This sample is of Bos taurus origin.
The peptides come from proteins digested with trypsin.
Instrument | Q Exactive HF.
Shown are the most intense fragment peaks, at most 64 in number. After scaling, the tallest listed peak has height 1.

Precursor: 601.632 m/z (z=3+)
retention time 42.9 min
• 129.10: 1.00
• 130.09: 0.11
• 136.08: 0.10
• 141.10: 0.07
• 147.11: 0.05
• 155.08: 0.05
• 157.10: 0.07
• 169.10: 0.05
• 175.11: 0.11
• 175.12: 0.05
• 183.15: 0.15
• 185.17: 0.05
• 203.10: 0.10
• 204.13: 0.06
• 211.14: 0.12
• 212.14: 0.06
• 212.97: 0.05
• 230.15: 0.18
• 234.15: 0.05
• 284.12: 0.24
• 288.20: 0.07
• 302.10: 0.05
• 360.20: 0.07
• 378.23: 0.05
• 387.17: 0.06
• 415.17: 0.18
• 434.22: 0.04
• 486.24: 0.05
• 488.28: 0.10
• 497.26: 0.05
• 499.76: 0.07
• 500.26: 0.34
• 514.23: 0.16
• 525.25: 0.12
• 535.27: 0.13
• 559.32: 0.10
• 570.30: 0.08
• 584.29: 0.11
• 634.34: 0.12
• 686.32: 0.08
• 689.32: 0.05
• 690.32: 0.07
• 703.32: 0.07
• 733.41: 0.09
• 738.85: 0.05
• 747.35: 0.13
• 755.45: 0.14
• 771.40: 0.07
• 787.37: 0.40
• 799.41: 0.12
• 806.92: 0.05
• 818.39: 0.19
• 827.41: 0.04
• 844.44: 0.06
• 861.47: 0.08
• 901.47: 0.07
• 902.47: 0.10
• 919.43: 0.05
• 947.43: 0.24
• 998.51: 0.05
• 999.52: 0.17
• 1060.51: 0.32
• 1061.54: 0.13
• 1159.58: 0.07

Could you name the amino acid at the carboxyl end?
Arginine, symbol R.

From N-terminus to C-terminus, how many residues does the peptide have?
It has 16 residues.

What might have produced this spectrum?
1) TKPADMVIEAYSHGQR - very strong, 99%

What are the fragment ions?
y14++ at 787.37; y9 at 1060.51; int PAD at 284.12; y8 at 947.43; y7 at 818.39; b2 at 230.15; int PADM at 415.17; int PADMV at 514.23; y6 at 747.35; y14+++ at 525.25; y5 at 584.29; Imm-Y at 136.08; y12++ at 703.32; y10 at 1159.58; y3 at 360.20; b2-H2O at 212.14; y1 at 175.12; y13++ at 738.85; y4 at 497.26